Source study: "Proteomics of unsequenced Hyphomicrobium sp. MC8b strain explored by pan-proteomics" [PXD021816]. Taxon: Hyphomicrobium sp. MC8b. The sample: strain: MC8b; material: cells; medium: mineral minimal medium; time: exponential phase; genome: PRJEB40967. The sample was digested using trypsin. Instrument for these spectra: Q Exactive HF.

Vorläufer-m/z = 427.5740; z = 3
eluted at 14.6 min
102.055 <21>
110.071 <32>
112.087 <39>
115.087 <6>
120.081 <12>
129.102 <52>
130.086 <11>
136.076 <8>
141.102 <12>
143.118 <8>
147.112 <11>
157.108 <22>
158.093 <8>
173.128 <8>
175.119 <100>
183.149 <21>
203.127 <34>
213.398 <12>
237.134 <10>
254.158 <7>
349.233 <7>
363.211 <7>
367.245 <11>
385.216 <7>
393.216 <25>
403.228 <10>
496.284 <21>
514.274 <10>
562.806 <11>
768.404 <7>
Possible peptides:
1) RPIEPERIDR (confident)
Modified residues: none
Calculated monoisotopic mass: 1279.6997 Da
Intensity explained: 58%
Backbone bonds with an ion: 6 of 9
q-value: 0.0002
Precursor neutral mass: 1279.700 Da
Peaks accounted for:
* 102.055 = imm. E
* 112.087 = imm. R-NH3
* 157.108 = y1-H2O+
* 158.093 = y1-NH3+
* 175.119 = y1+
* 237.134 = b2-NH3+
* 254.158 = b2+
* 349.233 = b3-H2O+
* 367.245 = b3+
* 385.216 = y3-H2O+
* 393.216 = y6++
* 403.228 = y3+
* 496.284 = b4+
* 514.274 = y8++
* 562.806 = y9++
* 768.404 = y6-NH3+